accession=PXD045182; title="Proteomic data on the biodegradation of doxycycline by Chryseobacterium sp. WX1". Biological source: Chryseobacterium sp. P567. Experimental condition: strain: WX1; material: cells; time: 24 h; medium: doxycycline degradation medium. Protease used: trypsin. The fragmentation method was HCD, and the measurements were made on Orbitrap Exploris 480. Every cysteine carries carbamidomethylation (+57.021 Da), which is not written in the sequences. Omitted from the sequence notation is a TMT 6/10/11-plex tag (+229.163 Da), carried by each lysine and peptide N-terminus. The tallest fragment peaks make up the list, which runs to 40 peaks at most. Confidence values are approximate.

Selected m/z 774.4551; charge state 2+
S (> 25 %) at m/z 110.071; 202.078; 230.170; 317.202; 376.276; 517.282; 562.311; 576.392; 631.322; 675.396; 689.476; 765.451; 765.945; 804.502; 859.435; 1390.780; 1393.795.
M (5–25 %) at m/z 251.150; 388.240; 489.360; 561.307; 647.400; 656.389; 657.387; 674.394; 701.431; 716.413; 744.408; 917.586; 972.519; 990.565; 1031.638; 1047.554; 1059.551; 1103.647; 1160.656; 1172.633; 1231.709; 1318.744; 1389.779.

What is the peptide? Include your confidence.
SAENIDLSLK - 99%

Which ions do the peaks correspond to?
y1	376.28
y2	489.36
y3	576.39
y4	689.48
y5	804.50
y6	917.59
y7	1031.64
y9	1231.71
b1	317.20
b2	388.24
b3	517.28
b4	631.32
b5	744.41
b6	859.44
b7	972.52
b8	1059.55
b9	1172.63
a5	716.41
parent-H2O²⁺	765.45
parent-NH3²⁺	765.95
tag ion	230.17

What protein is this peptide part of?
nicotinate-nucleotide diphosphorylase (carboxylating) (nadC, A0A411DR94, Chryseobacterium indologenes), residues 274 to 283; the same sequence is also encoded elsewhere (other genes: 2).

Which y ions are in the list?
y1, y2, y3, y4, y5, y6, y7 and y9.

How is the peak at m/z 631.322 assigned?
Ion b4 is the peak at m/z 631.322: the first 4 residues (SAEN), charge 1+.